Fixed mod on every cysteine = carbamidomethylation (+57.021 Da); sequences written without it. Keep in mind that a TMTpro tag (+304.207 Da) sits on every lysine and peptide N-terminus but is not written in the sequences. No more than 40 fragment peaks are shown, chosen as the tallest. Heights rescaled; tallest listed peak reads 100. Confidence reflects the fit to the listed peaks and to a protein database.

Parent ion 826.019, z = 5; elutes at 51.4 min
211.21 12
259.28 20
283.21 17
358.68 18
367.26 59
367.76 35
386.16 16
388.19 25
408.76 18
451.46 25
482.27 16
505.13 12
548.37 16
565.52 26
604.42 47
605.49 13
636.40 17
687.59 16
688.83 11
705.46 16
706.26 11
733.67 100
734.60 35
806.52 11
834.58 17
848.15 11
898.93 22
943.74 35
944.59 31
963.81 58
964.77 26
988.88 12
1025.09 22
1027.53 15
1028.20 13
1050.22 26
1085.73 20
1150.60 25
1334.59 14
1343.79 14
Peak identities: 451.46 -> y1+ +K, 565.52 -> y2+ +N, 636.40 -> y3+ +A, 733.67 -> y4+ +P, 367.26 -> y4++, 943.74 -> y6+ +PI, 604.42 -> b3+ +AEV, 705.46 -> b4+ +T, 834.58 -> b5+ +E, 898.93 -> b11++, 1027.53 -> b13++ +EE, 548.37 -> y2-NH3+, 687.59 -> b4-H2O+, 806.52 -> a5+, 1334.59 -> b18-H2O++ or b18-NH3++, 605.49 -> b3+ isotope, 734.60 -> y4+ isotope
Best candidate: AEVTEEVEDGKEEDEEEEAENALPIPANK
Probability correct: 90%
Modifications: only the fixed ones | Molecular formula: C157[13C]21H284N36[15N]6O68 | Share of listed intensity explained: 51% | Bond coverage: 10 of 28 | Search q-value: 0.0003 | Taxon: Mus musculus | Neutral mass: 4125.059 Da | Residues whose order the peaks leave open: A1-V3, E6-K11, D14-L23, P24-I25

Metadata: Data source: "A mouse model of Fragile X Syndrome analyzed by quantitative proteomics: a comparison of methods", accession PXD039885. Organism of origin: Mus musculus. Cryopulverized cerebellum lysed by sonication, DTT/CAA, SP3 cleanup and on-bead Trypsin/LysC digestion; TMTpro labeling and high pH reverse phase fractionation; EASY-nLC 1200, 50 cm EASY-Spray column, Orbitrap Eclipse with MS2, SPS-MS3 or RTS-MS3 acquisition. The sample: material: cerebellum; tmt mix: wild type and Fmr1 knockout. The protease used was trypsin. MS/MS on Orbitrap Eclipse, fragmentation by HCD. Fragments were measured at unit resolution, so match them within 0.5 m/z.